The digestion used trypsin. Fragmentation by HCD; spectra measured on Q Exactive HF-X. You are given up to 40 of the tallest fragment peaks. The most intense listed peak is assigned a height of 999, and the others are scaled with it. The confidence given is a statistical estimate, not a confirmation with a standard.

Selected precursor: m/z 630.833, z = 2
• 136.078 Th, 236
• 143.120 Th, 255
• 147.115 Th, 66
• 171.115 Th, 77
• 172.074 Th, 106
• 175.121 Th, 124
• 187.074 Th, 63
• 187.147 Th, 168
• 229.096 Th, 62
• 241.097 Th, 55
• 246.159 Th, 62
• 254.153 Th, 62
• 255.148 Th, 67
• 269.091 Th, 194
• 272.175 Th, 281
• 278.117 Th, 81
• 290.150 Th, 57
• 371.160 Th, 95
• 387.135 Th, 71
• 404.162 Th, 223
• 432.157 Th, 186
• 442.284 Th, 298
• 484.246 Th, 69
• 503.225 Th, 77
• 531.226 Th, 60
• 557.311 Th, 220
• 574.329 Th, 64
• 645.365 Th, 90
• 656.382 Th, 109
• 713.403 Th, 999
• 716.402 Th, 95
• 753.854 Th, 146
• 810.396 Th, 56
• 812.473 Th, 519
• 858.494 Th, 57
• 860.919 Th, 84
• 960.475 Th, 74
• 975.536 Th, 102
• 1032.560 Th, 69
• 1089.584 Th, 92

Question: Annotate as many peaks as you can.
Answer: 175.121 -> y1 +R; 272.175 -> y2 +P; 442.284 -> y4 +GI; 557.311 -> y5 +D; 656.382 -> y6 +V; 713.403 -> y7 +G; 812.473 -> y8 +V; 975.536 -> y9 +Y; 1032.560 -> y10 +G; 1089.584 -> y11 +G; 172.074 -> b2 +GN; 229.096 -> b3 +G; 255.148 -> y2-NH3; 269.091 -> b4-NH3; 432.157 -> b5-NH3; 531.226 -> b6-NH3; 143.120 -> internal GI-CO; 171.115 -> internal GI; 278.117 -> internal GGY; 136.078 -> Imm-Y

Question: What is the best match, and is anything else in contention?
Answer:
1. GNGGYVGVDGIPR: 90%
Likely also present: EGLDEAAANELK (2+, m/z 630.32): 147.115 -> y1; 187.074 -> b2; 574.329 -> y5; 645.365 -> y6; 716.402 -> y7; 960.475 -> y9